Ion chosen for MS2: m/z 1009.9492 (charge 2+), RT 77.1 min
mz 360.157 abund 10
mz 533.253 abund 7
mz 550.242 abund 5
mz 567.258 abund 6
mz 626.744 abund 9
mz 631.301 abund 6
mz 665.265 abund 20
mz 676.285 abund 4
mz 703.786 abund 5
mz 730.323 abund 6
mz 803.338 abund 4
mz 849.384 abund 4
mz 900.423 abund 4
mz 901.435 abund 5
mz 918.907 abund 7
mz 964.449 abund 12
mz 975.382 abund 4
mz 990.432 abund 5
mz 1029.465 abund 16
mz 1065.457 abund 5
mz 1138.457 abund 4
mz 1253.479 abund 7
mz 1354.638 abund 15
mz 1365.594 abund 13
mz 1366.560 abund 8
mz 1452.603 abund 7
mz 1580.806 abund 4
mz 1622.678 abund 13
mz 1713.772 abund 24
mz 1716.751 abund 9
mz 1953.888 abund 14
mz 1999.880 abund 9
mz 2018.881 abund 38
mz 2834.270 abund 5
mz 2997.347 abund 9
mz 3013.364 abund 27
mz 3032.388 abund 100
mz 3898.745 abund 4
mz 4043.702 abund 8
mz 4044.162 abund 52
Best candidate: TGM(ox)PFDPEVEGIYDNYR [90%]
Calculated mass: 2017.8728 Da; Bonds covered: 7 of 16; Measured neutral mass: 2017.884 Da; Order not fixed by the main ion series: T1-M3, P4-F5, P7-V9, G11-I12, D14-R17
Matched peaks: y4 = 567.258, y5 = 730.323, y7 = 900.423, y8 = 1029.465, y11 = 1354.638, y14 = 1713.772, b5 = 550.242, b6 = 665.265, b9 = 990.432, PFD internal = 360.157

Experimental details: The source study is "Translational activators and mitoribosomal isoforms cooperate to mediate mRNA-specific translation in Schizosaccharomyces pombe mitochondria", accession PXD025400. Sample source (organism): Schizosaccharomyces pombe 927. Sample details: material: mitochondria; extract: anti-cMyc immunoprecipitate. Digest: trypsin. Spectra were acquired on timsTOF Pro.